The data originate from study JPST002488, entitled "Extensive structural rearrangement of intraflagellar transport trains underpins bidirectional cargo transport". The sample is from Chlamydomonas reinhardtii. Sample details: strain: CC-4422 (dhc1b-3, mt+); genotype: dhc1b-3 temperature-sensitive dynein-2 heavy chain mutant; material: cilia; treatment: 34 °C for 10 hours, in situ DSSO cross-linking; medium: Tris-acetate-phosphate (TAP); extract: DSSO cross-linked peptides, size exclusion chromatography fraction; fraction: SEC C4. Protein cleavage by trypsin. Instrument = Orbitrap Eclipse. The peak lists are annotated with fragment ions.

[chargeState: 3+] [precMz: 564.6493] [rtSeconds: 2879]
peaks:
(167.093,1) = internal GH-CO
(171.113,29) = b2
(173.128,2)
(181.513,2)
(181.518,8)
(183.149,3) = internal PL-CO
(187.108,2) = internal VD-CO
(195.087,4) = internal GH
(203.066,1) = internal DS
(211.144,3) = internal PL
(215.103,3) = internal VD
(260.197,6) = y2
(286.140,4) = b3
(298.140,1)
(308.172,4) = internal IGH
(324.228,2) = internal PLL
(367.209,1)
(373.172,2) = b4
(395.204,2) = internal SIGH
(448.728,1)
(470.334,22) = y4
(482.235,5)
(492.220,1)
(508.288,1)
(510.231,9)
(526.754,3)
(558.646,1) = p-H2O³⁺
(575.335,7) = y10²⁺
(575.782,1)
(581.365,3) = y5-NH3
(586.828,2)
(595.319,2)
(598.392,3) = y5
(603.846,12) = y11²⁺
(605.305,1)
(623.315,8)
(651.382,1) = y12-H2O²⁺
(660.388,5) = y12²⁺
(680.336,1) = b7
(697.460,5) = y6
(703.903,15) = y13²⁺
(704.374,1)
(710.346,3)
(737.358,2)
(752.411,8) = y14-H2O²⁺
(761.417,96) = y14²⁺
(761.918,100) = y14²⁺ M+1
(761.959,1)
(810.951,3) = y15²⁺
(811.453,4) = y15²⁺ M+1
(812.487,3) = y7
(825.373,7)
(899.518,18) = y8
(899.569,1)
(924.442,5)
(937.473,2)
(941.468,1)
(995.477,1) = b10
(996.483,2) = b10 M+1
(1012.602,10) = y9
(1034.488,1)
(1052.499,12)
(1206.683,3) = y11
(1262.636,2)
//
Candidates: {"AVDSIGHLSDVQPLLK": 0.99}
Modified residues: none
Theoretical neutral mass: 1690.9254 Da
Precursor mass error: +0.4 ppm
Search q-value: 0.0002
Source protein: Uncharacterized protein (CHLRE_03g161550v5, A8IFZ1)
Taxon: Chlamydomonas reinhardtii
Order taken from the database: P13-L14, L15-K16